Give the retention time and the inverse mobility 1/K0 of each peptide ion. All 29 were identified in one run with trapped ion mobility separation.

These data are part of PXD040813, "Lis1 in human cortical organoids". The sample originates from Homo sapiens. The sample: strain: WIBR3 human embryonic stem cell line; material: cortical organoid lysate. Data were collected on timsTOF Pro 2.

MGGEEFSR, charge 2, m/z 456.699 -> 1/K0 0.769, RT 13.4 min
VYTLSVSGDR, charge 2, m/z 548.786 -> 1/K0 0.848, RT 29.7 min
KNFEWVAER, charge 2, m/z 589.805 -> 1/K0 0.852, RT 28.0 min
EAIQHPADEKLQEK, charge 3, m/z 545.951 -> 1/K0 0.816, RT 10.9 min
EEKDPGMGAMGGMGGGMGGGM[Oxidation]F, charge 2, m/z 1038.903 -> 1/K0 1.133, RT 54.8 min
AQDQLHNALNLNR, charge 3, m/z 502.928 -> 1/K0 0.735, RT 30.0 min
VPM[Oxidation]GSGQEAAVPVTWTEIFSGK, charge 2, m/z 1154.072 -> 1/K0 1.195, RT 76.1 min
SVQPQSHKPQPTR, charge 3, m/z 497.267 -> 1/K0 0.807, RT 3.8 min
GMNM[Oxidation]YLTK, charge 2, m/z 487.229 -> 1/K0 0.792, RT 21.0 min
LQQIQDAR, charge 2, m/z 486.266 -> 1/K0 0.827, RT 11.3 min
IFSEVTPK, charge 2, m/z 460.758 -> 1/K0 0.786, RT 26.0 min
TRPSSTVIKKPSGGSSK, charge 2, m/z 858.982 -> 1/K0 1.017, RT 4.0 min
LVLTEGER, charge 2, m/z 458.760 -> 1/K0 0.786, RT 20.7 min
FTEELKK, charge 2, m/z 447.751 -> 1/K0 0.766, RT 8.8 min
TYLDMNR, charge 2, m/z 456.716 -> 1/K0 0.776, RT 23.4 min
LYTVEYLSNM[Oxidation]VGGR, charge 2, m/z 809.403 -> 1/K0 1.013, RT 52.7 min
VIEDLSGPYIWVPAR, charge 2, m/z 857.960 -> 1/K0 1.040, RT 70.1 min
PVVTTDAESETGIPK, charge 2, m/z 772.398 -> 1/K0 0.952, RT 34.9 min
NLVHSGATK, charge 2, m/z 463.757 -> 1/K0 0.780, RT 2.2 min
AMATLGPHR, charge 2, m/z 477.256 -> 1/K0 0.797, RT 9.9 min
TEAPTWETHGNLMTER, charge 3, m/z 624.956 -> 1/K0 0.855, RT 37.5 min
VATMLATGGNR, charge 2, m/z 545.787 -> 1/K0 0.831, RT 19.3 min
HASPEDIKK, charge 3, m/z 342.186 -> 1/K0 0.642, RT 2.0 min
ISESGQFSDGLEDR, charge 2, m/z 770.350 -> 1/K0 0.973, RT 34.4 min
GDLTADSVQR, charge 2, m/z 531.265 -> 1/K0 0.834, RT 15.3 min
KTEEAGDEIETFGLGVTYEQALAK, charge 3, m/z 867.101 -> 1/K0 1.055, RT 65.7 min
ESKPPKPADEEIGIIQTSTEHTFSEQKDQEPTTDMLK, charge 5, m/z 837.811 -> 1/K0 0.983, RT 56.2 min
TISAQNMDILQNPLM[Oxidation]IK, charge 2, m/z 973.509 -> 1/K0 1.121, RT 69.6 min
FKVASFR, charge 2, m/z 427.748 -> 1/K0 0.769, RT 21.8 min